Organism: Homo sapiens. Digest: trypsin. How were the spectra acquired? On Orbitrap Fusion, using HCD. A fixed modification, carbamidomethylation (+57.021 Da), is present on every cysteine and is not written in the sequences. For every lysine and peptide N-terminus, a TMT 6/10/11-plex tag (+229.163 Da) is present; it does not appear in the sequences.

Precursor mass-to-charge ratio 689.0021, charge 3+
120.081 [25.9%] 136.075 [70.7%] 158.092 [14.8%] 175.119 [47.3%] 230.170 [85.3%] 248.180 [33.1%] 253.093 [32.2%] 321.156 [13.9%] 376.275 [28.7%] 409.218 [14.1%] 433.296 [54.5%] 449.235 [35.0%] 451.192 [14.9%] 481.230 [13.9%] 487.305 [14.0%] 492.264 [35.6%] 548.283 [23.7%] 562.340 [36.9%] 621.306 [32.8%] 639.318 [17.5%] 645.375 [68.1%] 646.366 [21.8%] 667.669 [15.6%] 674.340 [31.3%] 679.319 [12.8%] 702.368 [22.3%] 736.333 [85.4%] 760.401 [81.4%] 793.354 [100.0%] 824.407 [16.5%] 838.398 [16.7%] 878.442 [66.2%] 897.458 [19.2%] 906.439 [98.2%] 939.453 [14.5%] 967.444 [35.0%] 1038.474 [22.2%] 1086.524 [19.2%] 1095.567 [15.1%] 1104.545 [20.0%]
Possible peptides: {"FDEN(+0.98)GLPTHDM(+15.99)EGK": 0.99}
Modifications: deamidation on N4 and oxidation on M11 | Elemental formula: C83[13C]8H139N19[15N]2O31S | Calculated mass: 2063.9876 Da | Intensity explained: 68% | Protein: Cysteine--tRNA ligase, cytoplasmic (CARS1, P49589) | Location: 701-714 | Observed mass: 2063.984 Da
Marked peaks:
120.081 [25.9%](imm F) 136.075 [70.7%](?) 158.092 [14.8%](?) 175.119 [47.3%](?) 230.170 [85.3%](tag ion) 248.180 [33.1%](?) 253.093 [32.2%](?) 321.156 [13.9%](?) 376.275 [28.7%](y1) 409.218 [14.1%](?) 433.296 [54.5%](y2) 449.235 [35.0%](y6-CH4SO^2) 451.192 [14.9%](internal PTHD) 481.230 [13.9%](y6^2) 487.305 [14.0%](?) 492.264 [35.6%](b2) 548.283 [23.7%](?) 562.340 [36.9%](y3) 621.306 [32.8%](b3) 639.318 [17.5%](?) 645.375 [68.1%](y4-CH4SO) 646.366 [21.8%](?) 667.669 [15.6%](parent-CH4SO^3) 674.340 [31.3%](?) 679.319 [12.8%](?) 702.368 [22.3%](?) 736.333 [85.4%](b4) 760.401 [81.4%](y5-CH4SO) 793.354 [100.0%](b5) 824.407 [16.5%](y5) 838.398 [16.7%](?) 878.442 [66.2%](a6) 897.458 [19.2%](y6-CH4SO) 906.439 [98.2%](b6) 939.453 [14.5%](?) 967.444 [35.0%](?) 1038.474 [22.2%](?) 1086.524 [19.2%](b8-H2O) 1095.567 [15.1%](y8-CH4SO) 1104.545 [20.0%](b8)